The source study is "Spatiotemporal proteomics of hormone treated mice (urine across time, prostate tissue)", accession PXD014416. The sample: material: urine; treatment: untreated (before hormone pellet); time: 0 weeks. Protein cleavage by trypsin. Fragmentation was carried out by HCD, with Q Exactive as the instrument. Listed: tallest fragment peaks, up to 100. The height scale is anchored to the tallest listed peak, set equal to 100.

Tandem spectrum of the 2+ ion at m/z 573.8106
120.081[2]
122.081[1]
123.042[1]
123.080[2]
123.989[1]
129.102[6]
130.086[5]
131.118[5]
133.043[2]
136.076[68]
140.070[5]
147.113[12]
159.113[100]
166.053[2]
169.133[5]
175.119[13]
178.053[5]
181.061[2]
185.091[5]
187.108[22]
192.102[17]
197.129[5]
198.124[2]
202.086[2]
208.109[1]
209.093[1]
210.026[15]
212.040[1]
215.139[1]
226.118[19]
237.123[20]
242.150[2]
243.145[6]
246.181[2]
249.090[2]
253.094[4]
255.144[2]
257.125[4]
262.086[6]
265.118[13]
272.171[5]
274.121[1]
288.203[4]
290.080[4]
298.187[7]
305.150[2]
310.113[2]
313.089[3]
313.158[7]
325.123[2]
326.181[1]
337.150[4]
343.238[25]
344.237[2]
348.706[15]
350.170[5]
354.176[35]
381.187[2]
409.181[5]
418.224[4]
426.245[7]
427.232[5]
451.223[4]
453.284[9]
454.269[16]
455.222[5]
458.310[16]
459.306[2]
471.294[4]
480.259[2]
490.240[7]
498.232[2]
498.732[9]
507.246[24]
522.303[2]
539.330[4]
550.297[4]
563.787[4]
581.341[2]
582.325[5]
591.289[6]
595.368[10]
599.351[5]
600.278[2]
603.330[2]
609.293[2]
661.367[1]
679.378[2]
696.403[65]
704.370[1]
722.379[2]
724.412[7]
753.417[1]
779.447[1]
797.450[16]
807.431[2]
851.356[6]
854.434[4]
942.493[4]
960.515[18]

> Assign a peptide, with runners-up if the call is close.
SVYTPQQPVK (99%)

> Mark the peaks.
159.11 (a2), 136.08 (imm(Y)), 696.40 (y6), 354.18 (internal PQQ), 187.11 (b2), 237.12 (internal YT-28), 226.12 (internal PQ), 960.52 (y8), 797.45 (y7), 454.27 (y4-17), 348.71 (y6(2+)), 265.12 (internal YT), 147.11 (y1), 453.28 (y4-18), 129.10 (y1-18), 130.09 (y1-17), 582.33 (y5-17), 197.13 (internal PV), 599.35 (y5), 350.17 (b3), 455.22 (internal TPQQ), 169.13 (internal PV-28), 471.29 (y4), 550.30 (internal PQQPV), 451.22 (b4), 257.13 (internal QQ), 679.38 (y6-17), 246.18 (y2), 198.12 (internal PQ-28), 779.45 (y7-18)

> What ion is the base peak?
mz=159.113; ion=a2; description=the first 2 residues (SV), charge 1+, minus CO